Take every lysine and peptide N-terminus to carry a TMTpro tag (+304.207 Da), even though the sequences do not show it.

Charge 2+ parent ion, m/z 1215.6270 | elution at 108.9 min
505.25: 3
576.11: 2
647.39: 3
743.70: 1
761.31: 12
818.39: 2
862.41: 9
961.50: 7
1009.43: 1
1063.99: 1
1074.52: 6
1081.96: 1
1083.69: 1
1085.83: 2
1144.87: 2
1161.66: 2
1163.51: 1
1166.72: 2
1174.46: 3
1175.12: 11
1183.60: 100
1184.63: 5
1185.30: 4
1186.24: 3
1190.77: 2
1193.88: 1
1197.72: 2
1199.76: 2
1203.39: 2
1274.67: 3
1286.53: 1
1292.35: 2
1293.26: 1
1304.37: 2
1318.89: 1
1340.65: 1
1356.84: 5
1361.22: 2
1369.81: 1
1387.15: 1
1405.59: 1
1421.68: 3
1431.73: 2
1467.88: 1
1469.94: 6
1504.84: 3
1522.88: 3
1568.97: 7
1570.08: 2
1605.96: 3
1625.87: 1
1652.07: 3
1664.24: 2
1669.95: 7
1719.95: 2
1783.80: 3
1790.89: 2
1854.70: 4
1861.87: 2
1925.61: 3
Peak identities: 862.41 y7; 961.50 y8; 1074.52 y9; 1274.67 y11; 1421.68 y12; 1522.88 y13; 1783.80 y15; 1854.70 y16; 505.25 b2; 576.11 b3; 647.39 b4; 1356.84 b10; 1469.94 b11; 1568.97 b12; 1669.95 b13; 1504.84 y13-H2O; 761.31 y6 or b5; 1570.08 b12 M+1
What it could be:
- SIAANM(+15.99)TFAEIVTPFNIDR - 90%
Mods: oxidation on M6 | Molecular formula: C102[13C]7H173N25[15N]2O33S | Monoisotopic mass: 2429.2585 Da | Backbone bonds with an ion: 10 of 18 | Residues the ladder does not order: S1-I2, N5-M6, A9-E10, P14-R19

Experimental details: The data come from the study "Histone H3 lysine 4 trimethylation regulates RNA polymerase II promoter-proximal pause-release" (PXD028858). Derived from Mus musculus. Recorded for this sample: strain: E14 embryonic stem cells, DPY30-mAID; material: cells; extract: immunoprecipitate; mixed conditions: vehicle (DMSO) 0 h and auxin 8 h; anti-RNA polymerase II and IgG control pull-downs. The proteins underwent trypsin digestion. Which instrument and fragmentation? Orbitrap Fusion Lumos and CID. Fragment masses are of low resolution, good to about 0.5 m/z.